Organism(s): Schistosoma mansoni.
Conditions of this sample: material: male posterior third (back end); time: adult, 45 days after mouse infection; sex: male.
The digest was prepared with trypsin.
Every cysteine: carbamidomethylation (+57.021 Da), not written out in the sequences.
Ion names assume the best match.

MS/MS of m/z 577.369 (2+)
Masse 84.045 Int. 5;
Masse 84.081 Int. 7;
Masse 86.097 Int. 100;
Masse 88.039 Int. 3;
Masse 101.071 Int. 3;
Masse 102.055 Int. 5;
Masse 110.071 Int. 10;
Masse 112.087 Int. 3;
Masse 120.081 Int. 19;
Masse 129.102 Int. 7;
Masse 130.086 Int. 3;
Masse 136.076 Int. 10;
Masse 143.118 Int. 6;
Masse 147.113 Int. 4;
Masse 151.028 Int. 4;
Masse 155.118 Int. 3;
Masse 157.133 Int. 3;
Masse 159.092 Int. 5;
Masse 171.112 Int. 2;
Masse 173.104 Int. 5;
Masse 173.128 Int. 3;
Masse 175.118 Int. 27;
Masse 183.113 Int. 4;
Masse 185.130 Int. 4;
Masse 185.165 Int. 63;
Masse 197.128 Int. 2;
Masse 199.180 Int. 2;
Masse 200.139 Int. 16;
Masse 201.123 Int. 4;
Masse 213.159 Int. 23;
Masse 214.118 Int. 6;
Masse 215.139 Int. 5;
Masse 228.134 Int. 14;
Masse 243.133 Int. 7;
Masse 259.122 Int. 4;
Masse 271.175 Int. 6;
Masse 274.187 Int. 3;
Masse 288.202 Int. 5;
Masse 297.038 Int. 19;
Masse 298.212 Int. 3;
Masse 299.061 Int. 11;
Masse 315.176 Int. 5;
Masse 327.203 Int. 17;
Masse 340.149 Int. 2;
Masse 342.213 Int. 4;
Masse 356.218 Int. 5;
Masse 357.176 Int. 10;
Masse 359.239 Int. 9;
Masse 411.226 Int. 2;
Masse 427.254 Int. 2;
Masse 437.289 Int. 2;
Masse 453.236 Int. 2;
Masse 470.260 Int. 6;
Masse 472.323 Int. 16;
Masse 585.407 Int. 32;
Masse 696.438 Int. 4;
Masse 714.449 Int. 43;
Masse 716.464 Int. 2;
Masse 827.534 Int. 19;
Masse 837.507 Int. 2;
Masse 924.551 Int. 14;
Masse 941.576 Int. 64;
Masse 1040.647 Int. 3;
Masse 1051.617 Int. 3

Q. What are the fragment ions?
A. y1+ 175.118, y2+ 288.202, y3+ 359.239, y4+ 472.323, y5+ 585.407, y6+ 714.449, y7+ 827.534, y8+ 941.576, y9+ 1040.647, b2+ 213.159, b3+ 327.203, y2-NH3+ 271.175, y3-NH3+ 342.213, y6-H2O+ 696.438, y8-NH3+ 924.551, a2+ 185.165, internal LA-CO 157.133, internal LA 185.130, internal NL-CO 200.139, internal VN 214.118, internal LE-CO 215.139, internal NL 228.134, internal LE 243.133, internal ILA 298.212, internal LEI 356.218, internal NLE 357.176, internal EILA 427.254, internal NLEI 470.260, E-H2O immonium 84.045, L/I immonium 86.097, E immonium 102.055, R-NH3 immonium 112.087

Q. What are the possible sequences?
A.
- LVNLEILALR: 0.99

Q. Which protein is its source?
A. Ras suppressor protein 1 (A0A5K4FEG8), residues 160 to 169.

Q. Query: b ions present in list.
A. b2 and b3.

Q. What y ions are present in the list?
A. y1, y2, y3, y4, y5, y6, y7, y8 and y9.

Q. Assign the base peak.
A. Ion: L/I immonium. m/z: 86.097. Corresponds to the immonium ion of leucine or isoleucine.